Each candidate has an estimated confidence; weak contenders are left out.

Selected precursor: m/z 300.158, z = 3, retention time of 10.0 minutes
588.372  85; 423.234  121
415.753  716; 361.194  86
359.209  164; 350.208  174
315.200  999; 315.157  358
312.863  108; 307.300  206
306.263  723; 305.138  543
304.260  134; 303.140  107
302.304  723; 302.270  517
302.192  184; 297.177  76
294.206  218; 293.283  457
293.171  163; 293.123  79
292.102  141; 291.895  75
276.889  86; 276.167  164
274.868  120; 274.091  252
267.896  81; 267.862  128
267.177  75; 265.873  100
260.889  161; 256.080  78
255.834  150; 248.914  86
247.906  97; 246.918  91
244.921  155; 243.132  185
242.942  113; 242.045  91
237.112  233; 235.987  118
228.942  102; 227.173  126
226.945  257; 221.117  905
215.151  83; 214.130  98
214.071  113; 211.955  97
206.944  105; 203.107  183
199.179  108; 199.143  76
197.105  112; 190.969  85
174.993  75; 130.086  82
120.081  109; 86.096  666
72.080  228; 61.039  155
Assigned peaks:
276.17 y2
423.23 y3
214.13 b2
361.19 b3
197.11 b2-NH3
303.14 b5-H2O^2
120.08 immonium F
Interpretation: GRFDFTR [probable]
Elemental formula: C40H59N13O11; Calculated mass: 897.4457 Da; Intensity explained: 6%; Bonds covered: 4 of 6; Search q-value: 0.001; From protein: Kazal-like domain-containing protein (LOC102149479, A0A9L0S0X5); Organism: Equus caballus; Order not fixed by the main ion series: G1-R2, T6-R7

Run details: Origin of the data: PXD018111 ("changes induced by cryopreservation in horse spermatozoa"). The sample was prepared from Equus caballus. Sample conditions: material: spermatozoa; method: UHPLC-Q-TOF MS/MS, positive mode. The peptides result from digestion with trypsin. Fragmentation method: CID.